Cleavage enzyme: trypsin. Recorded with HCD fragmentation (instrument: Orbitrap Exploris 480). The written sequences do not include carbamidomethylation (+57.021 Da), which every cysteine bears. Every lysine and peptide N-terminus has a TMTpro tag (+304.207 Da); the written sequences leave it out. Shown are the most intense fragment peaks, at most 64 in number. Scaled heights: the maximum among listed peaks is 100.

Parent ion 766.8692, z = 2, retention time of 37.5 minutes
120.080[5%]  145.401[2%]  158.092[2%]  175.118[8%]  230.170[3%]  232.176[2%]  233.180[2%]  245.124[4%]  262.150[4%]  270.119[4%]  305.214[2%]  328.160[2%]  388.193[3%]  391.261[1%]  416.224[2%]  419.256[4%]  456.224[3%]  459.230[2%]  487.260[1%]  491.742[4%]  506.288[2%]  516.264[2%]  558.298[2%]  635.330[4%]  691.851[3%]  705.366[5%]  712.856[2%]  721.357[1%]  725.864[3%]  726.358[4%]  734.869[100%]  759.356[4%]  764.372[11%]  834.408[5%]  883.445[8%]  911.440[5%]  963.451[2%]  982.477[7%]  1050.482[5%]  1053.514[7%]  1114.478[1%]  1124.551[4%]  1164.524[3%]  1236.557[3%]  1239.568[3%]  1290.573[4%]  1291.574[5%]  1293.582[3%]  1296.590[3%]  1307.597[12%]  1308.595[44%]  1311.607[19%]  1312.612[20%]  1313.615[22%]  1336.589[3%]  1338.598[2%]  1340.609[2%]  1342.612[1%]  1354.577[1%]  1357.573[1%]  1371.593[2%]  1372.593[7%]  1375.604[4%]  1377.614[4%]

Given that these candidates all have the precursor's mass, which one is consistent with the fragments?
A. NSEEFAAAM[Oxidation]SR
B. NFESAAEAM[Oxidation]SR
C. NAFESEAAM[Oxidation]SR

A
b and y ions matched: 11 for A, 6 for B and 7 for C.

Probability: 0.99
Ions assigned: {"175.118": "y1", "262.150": "y2", "1114.478": "y10", "419.256": "b1", "506.288": "b2", "635.330": "b3", "764.372": "b4", "911.440": "b5", "982.477": "b6", "1053.514": "b7", "1124.551": "b8", "158.092": "y1-NH3", "245.124": "y2-NH3", "416.224": "y4-CH4SO", "487.260": "y5-CH4SO", "558.298": "y6-CH4SO", "705.366": "y7-CH4SO", "834.408": "y8-CH4SO", "963.451": "y9-CH4SO", "1050.482": "y10-CH4SO", "1340.609": "b10-H2O", "391.261": "a1", "883.445": "a5", "734.869": "parent-CH4SO++", "120.080": "immonium F", "305.214": "cleaved tag"}